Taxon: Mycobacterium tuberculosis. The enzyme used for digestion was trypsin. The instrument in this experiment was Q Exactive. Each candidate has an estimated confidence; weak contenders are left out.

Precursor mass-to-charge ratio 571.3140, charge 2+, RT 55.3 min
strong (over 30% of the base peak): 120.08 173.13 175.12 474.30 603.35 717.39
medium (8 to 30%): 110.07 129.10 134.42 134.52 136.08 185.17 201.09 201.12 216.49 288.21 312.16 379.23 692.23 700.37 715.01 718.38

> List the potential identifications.
(pyro)-QLSLNESVLR (0.99)

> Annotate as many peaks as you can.
175.12 -> y1, 201.12 -> int(LS), 288.21 -> y2, 312.16 -> b3, 474.30 -> y4, 603.35 -> y5, 700.37 -> y6-NH3, 717.39 -> y6

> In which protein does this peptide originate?
Small ribosomal subunit protein bS6 (rpsF, P9WH31), residues 78 to 87.